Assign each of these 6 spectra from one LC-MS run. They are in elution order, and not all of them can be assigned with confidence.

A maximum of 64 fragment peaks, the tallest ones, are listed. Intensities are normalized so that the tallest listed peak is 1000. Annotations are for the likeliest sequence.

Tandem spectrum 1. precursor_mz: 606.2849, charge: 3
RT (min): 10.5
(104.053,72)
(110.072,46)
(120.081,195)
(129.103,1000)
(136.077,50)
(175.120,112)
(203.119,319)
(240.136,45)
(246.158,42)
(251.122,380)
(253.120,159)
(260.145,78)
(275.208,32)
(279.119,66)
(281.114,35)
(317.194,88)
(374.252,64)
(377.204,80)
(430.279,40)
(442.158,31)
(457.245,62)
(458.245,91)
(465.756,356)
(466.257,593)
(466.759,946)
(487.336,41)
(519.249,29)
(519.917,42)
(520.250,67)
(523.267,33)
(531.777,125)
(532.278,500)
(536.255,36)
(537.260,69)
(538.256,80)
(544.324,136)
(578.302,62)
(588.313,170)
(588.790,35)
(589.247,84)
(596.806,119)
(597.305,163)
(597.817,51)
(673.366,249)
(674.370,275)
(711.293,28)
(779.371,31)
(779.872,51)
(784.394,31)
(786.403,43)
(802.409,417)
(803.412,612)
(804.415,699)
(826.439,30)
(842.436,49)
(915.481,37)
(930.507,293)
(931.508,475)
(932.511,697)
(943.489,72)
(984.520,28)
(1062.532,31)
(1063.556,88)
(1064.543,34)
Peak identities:
y1+	175.120
y3+	374.252
y4+	487.336
y7+	842.436
y8+	943.489
y13++	779.371
y13+++	519.917
b6+	711.293
imm. M	104.053
imm. H	110.072
imm. Y	136.077
y13+++ isotope	520.250
y13++ isotope	779.872
Peptide: MQHEANYTD[Dehydrated]EELAKR
Confidence in the match: 15%
Alternative assignments: MQHEANYTDE[Dehydrated]ELAKR (10%); MQHEANYTDEE[Dehydrated]LAKR (10%); something unlisted (65%)
The peaks do not settle the modification site.
Neutral mass: 1815.833 Da

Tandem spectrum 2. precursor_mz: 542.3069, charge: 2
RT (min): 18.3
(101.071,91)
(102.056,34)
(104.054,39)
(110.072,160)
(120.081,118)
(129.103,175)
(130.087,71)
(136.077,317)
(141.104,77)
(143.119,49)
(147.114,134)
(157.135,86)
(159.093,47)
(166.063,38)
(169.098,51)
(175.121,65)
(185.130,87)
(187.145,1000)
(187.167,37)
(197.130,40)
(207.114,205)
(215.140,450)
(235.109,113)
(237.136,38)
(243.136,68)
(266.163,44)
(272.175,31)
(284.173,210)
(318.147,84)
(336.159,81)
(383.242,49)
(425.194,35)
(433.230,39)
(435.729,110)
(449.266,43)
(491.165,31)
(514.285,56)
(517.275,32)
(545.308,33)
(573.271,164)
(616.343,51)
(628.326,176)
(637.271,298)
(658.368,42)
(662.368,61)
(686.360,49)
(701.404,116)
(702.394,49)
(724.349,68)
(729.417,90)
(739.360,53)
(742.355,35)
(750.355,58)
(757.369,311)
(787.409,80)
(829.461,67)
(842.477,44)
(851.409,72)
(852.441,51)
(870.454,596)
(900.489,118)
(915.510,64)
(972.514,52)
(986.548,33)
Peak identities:
y1+	147.114
y5+	517.275
y6+	616.343
y8+	915.510
y9+	986.548
b2+	169.098
y1-H2O+	129.103
y1-NH3+	130.087
a2+	141.104
imm. Q	101.071
imm. W	159.093
Peptide: PAWIVANGQK
Confidence in the match: 85%
Alternative assignments: something unlisted (15%)
Modifications: none
Elemental formula: C50H78N14O13
Monoisotopic mass: 1082.5873 Da
Precursor mass error: +11.0 ppm
Backbone bonds with an ion: 5 of 9
Organism: Acididesulfobacillus acetoxydans
Neutral mass: 1082.599 Da

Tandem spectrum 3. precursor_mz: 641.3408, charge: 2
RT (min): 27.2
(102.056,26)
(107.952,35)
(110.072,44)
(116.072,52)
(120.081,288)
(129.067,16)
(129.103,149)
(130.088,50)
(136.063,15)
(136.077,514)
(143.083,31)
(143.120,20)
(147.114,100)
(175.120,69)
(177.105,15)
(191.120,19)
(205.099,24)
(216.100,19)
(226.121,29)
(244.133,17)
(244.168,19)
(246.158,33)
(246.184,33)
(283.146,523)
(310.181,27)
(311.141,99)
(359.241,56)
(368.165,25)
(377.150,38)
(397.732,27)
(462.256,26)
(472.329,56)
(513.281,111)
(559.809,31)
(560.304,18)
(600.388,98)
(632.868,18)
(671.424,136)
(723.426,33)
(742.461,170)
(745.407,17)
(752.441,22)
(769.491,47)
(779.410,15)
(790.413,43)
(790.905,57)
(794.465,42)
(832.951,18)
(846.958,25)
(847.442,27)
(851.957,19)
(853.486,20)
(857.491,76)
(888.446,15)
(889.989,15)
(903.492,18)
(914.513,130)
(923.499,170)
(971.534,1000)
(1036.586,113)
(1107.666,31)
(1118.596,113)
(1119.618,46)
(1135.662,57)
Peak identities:
y1+	175.120
y2+	246.158
y3+	359.241
y4+	472.329
y5+	600.388
y6+	671.424
y7+	742.461
y8+	857.491
y9+	914.513
y10+	971.534
y11+	1118.596
y11++	559.809
b2+	311.141
b3+	368.165
a2+	283.146
int AA	143.083
int FG-CO	177.105
int FG	205.099
int FGGD	377.150
imm. F	120.081
imm. Y	136.077
Peptide: YFGGDAAQILAR
Confidence in the match: 99%
Modifications: none
Elemental formula: C58H88N16O17
Monoisotopic mass: 1280.6513 Da
Precursor mass error: +12.2 ppm
Backbone bonds with an ion: 11 of 11
Organism: Acididesulfobacillus acetoxydans
Neutral mass: 1280.667 Da

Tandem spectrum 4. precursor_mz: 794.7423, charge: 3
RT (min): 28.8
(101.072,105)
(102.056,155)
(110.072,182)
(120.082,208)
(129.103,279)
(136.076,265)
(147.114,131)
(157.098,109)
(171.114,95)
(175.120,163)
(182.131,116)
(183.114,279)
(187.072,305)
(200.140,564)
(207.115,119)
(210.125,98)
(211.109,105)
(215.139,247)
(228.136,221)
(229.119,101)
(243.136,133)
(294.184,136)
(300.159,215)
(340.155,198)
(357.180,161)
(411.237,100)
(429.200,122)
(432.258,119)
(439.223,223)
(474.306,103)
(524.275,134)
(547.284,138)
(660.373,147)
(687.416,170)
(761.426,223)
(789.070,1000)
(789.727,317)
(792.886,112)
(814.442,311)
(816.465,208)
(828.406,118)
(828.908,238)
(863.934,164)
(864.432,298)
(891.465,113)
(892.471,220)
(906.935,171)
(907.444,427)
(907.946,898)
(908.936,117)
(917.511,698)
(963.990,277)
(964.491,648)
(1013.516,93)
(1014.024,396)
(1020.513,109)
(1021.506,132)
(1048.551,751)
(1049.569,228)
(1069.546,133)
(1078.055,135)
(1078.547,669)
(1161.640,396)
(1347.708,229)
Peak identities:
y1+	147.114
y2+	294.184
y14++	792.886
y15++	828.406
y17++	907.444
y18++	963.990
y19++	1013.516
b2+	228.136
b3+	357.180
y1-H2O+	129.103
y8-H2O+	864.432
b2-H2O+	210.125
b2-NH3+	211.109
b3-NH3+	340.155
b4-NH3+	439.223
a1+	101.072
a2+	200.140
int GLE	300.159
imm. E	102.056
imm. H	110.072
imm. F	120.082
y17++ isotope	907.946
Peptide: QVEVLSAAGLEHQ[Deamidated]HEGLASMFK
Confidence in the match: 80%
Alternative assignments: something unlisted (20%)
Neutral mass: 2381.205 Da

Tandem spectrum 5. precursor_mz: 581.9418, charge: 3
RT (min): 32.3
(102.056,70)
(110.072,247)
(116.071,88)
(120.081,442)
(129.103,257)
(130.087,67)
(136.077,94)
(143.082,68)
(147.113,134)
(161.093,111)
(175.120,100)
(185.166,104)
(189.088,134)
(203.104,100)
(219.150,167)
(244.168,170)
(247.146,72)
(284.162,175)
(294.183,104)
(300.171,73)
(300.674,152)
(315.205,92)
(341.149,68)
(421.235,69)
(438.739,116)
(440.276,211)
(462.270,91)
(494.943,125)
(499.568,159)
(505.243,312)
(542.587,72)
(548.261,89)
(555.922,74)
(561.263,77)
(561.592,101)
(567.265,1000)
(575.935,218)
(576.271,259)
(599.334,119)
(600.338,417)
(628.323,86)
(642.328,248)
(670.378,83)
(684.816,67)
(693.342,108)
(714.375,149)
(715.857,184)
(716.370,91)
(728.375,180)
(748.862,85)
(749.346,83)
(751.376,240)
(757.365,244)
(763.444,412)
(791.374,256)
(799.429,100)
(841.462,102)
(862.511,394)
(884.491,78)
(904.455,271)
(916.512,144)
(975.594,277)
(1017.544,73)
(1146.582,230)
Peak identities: no assignments
Peptide: no peptide assigned
Neutral mass: 1742.804 Da

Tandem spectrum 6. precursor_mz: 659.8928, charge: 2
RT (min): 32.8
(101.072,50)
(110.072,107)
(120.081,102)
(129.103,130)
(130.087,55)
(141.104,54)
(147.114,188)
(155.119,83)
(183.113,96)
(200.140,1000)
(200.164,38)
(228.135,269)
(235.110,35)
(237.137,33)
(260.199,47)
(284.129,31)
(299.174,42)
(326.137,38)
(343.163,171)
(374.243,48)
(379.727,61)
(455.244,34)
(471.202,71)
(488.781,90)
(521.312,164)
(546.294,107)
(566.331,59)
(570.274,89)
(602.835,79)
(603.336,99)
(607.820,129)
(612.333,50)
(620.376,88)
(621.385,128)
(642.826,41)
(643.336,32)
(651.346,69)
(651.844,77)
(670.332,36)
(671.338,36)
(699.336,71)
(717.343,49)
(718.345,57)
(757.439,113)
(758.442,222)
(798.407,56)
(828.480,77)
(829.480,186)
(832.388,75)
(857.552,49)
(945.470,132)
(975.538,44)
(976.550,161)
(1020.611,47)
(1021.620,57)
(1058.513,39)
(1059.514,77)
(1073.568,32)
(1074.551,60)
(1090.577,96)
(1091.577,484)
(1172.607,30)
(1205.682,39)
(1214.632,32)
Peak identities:
y1+	147.114
y8+	857.552
y9+	1020.611
y11+	1205.682
y11++	603.336
b3+	299.174
y1-H2O+	129.103
y1-NH3+	130.087
y10-NH3++	566.331
imm. Q	101.072
y9+ isotope	1021.620
Peptide: LGQYDLLAGLKK
Confidence in the match: 50%
Alternative assignments: something unlisted (50%)
Neutral mass: 1317.771 Da

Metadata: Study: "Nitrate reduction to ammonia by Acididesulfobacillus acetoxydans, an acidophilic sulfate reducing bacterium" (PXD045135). The sample is from Acididesulfobacillus acetoxydans. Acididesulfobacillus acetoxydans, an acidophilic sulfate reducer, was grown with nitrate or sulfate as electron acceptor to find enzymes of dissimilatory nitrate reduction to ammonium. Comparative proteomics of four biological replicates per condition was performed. Digestion protease: trypsin. Acquisition: HCD on Orbitrap Exploris 480.